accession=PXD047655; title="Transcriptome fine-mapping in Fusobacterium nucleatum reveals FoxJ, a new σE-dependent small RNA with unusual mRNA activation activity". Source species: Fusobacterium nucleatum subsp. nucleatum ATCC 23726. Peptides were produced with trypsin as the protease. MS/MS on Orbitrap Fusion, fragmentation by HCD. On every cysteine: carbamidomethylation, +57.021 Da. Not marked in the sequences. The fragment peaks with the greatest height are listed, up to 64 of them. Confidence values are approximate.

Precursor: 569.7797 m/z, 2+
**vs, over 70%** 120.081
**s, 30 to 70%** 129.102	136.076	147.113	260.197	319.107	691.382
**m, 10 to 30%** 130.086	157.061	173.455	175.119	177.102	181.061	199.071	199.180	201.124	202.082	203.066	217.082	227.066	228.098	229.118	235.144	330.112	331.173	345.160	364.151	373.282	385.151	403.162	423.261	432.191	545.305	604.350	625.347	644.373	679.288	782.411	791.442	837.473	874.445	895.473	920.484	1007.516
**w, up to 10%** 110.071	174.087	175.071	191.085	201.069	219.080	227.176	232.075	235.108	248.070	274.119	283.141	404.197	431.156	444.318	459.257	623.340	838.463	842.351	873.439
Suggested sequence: SDGPN(+0.98)MLYLK
Estimated probability: 90%
PTMs: deamidation on N5
Formula: C50H79N11O17S
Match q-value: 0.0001
Source protein: 2-dehydro-3-deoxyphosphooctonate aldolase (kdsA, Q8RE91)
Measured neutral mass: 1137.545 Da
Peak annotations:
129.102  y1-H2O
130.086  y1-NH3
136.076  imm Y
147.113  y1
175.071  a2
203.066  b2
260.197  y2
423.261  y3
782.411  y6